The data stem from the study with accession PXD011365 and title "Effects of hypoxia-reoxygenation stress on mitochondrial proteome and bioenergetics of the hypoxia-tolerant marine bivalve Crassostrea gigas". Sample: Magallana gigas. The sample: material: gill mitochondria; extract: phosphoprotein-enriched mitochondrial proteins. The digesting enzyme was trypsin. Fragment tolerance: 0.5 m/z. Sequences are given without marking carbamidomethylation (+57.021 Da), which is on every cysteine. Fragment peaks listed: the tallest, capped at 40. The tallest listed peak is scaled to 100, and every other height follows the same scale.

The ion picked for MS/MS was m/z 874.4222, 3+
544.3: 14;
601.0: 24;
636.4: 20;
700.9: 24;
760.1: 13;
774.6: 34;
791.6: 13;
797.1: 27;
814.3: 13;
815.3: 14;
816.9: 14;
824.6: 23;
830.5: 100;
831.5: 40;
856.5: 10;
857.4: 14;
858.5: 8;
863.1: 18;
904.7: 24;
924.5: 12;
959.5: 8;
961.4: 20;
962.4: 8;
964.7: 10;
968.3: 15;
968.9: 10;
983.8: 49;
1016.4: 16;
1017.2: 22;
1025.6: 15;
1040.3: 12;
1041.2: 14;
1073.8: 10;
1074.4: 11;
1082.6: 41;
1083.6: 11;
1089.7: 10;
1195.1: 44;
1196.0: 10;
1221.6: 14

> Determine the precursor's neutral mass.
2620.245 Da; that is (m/z − 1.00728) times 3.

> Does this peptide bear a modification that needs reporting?
None.

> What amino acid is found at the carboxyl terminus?
D = aspartate.

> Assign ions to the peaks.
- b20^2, 1195.1
- b18^2, 1082.6
- b13^2, 774.6
- b15^2, 904.7
- b12^2, 700.9
- b10^2, 601.0
- y8, 961.4
- b11^2, 636.4
- b17^2, 1025.6
- y10, 1221.6
- b9^2, 544.3
- y7, 814.3
- b8, 924.5
- y9, 1074.4
- b16^2, 968.9
- y8 M+1, 962.4
- b16-18^2, 959.5

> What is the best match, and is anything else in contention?
TRPEDPIDYIAEFLFQNNPQVD (prob. 0.99)

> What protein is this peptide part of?
Putative adenylate kinase 7 (CGI_10017168, K1QJQ6), residues 683 to 704 (shared; other genes: 2).

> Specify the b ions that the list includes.
b8, b9, b10, b11, b12, b13, b15, b16, b17, b18 and b20.

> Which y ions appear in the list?
y7, y8, y9 and y10.

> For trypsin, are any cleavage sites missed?
Zero.